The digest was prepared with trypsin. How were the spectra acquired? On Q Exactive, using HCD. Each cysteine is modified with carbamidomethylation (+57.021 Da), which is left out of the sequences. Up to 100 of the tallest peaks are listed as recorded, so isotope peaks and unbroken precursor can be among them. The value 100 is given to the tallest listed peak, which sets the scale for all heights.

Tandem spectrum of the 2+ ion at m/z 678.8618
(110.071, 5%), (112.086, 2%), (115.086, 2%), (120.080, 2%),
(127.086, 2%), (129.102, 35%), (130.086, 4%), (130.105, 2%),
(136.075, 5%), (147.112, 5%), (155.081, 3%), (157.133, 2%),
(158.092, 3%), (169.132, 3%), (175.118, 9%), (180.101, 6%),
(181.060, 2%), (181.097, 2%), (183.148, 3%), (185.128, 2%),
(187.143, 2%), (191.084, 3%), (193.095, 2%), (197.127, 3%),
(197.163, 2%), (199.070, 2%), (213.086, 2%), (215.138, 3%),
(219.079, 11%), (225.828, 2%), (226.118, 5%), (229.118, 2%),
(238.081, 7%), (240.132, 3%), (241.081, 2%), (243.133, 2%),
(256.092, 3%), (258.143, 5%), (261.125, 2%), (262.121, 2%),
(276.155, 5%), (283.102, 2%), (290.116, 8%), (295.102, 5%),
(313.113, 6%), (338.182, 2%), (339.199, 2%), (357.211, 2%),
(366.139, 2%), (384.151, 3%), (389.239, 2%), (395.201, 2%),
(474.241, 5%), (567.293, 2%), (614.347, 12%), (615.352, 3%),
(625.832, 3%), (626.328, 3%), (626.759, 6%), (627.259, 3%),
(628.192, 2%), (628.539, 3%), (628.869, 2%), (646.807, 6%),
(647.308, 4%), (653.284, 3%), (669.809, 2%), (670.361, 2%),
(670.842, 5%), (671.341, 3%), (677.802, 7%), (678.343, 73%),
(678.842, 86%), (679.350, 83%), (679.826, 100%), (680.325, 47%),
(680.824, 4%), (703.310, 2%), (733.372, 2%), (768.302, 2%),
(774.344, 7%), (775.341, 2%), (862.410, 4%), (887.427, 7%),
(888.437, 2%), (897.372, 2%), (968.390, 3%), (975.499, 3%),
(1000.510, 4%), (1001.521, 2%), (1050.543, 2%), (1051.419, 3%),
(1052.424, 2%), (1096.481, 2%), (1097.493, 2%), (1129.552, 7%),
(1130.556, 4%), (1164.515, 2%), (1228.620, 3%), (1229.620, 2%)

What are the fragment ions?
175.118 y1, 474.241 y4, 703.310 y6, 774.344 y7, 887.427 y8, 1000.510 y9, 1129.552 y10, 1228.620 y11, 357.211 b3, 158.092 y1-NH3, 339.199 b3-H2O, 1050.543 b10-H2O, 112.086 imm R-NH3, 775.341 y7 M+1, 888.437 y8 M+1, 1001.521 y9 M+1, 1130.556 y10 M+1, 1229.620 y11 M+1

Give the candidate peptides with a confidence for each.
KVEIIANDQGNR
Confidence in the match: almost certain, 99%

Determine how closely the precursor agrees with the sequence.
The mass error is -4.9 ppm, as the calculated m/z is 678.8651.